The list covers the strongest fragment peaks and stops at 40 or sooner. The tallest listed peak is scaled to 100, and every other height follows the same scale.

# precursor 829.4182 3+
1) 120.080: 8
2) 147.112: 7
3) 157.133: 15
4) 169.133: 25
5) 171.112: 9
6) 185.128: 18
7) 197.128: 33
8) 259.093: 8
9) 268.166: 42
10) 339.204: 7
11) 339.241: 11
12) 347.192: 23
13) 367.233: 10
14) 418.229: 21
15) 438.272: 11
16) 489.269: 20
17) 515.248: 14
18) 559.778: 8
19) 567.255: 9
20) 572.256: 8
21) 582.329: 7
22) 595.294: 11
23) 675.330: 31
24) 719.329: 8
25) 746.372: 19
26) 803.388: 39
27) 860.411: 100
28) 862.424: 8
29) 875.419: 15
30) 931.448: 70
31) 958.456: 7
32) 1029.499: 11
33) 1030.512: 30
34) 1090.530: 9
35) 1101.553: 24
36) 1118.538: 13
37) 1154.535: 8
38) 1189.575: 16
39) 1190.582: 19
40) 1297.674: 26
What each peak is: {"imm F": 120.08, "y1": 147.11, "a2": 157.13, "int. PV-CO": 169.13, "int. VA": 171.11, "b2": 185.13, "int. PV": 197.13, "int. EE": 259.09, "int. APV": 268.17, "int. AAPV": 339.20, "y3": 347.19, "int. PVAV": 367.23, "y4": 418.23, "int. PVAVA": 438.27, "y5": 489.27, "b5": 572.26, "y7": 675.33, "b6": 719.33, "y8": 746.37, "y9": 803.39, "y10": 860.41, "b8": 875.42, "y11": 931.45, "b9-H2O": 958.46, "y12": 1030.51, "y13": 1101.55, "b11": 1118.54, "b12": 1189.58, "b12 M+1": 1190.58, "y15": 1297.67}
Assignment: AIEEEFGVTAAAPVAVAGGAGEAAAEK (confidence 0.99)
PTMs: none | Molecular formula: C108H172N28O39 | Calculated monoisotopic mass: 2485.2336 Da | Precursor mass error: -0.4 ppm | Neutral mass: 2485.233 Da | Order not fixed by the main ion series: A1-I2, G7-V8, T9-A11, P13-V14, G21-E22, A25-E26

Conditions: Digest: trypsin. The instrument in this experiment was Q Exactive HF; ions were fragmented by HCD.